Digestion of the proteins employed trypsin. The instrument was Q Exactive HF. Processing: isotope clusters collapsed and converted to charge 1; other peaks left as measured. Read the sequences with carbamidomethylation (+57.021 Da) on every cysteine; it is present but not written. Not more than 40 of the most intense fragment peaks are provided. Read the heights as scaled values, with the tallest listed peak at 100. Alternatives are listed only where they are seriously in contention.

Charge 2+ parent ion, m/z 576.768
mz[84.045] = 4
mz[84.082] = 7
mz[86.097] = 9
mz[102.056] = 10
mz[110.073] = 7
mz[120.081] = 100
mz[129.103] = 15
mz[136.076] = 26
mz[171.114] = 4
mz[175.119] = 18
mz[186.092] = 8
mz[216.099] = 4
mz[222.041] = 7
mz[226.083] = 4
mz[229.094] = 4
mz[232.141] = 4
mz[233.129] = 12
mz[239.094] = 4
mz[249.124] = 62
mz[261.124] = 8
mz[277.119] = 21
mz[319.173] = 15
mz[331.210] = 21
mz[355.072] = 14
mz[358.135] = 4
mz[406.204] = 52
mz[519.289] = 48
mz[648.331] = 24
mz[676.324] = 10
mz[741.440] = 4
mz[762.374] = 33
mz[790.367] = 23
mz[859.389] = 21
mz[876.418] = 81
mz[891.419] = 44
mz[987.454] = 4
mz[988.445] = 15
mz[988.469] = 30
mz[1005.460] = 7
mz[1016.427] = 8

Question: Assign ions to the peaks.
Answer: {"y1": 175.119, "y3": 319.173, "y4": 406.204, "y5": 519.289, "y6": 648.331, "y7": 762.374, "y8": 876.418, "y9": 1005.460, "b2": 277.119, "y8-NH3": 859.389, "y9-H2O": 987.454, "a2": 249.124, "internal NN": 229.094, "internal ENN": 358.135, "Imm-E-H2O": 84.045, "Imm-L/I": 86.097, "Imm-E": 102.056, "Imm-F": 120.081}

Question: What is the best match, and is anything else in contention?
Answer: {"FENNEISGSR": 0.99}

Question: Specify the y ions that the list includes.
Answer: y1, y3, y4, y5, y6, y7, y8 and y9.

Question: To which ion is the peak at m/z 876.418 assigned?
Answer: The annotation at m/z 876.418 is y8, which stands for the last 8 residues (NNEISGSR), charge 1+.

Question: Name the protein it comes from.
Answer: Uncharacterized protein (BJF96_g5627, A0A2J8DIR1), residues 50 to 59; the same sequence is also encoded elsewhere (other genes: 1).